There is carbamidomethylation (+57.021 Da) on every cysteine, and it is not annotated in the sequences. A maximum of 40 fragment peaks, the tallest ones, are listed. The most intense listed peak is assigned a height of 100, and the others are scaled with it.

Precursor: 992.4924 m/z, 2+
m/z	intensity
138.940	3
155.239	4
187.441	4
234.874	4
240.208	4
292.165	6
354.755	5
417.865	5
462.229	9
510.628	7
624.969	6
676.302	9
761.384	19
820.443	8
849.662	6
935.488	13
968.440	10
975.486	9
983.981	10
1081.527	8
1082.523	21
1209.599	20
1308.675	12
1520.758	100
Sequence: DGYKPDVKIEYVDETGR (very likely, 90%)
Modified residues: none | Chemical formula: C87H134N22O31 | Theoretical neutral mass: 1982.9585 Da | Intensity explained: 61% | Residues the ladder does not order: D1-K4, P5-D6, E10-D13, E14-R17
Fragment annotation:
* 1520.76 = y13
* 1209.60 = y10
* 1308.68 = y11
* 983.98 = precursor-NH3++
* 968.44 = y8
* 462.23 = y4
* 676.30 = b6
* 1081.53 = y9
* 292.17 = int. YK

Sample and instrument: In terms of species, the sample is from Homo sapiens. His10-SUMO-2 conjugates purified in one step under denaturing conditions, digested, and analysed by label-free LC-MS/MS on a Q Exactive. Sample details: strain: U2OS; treatment: hydroxyurea; time: 2 h; extract: His10-SUMO-2 conjugate purification (denaturing). enzyme=trypsin. How were the ions fragmented? By HCD.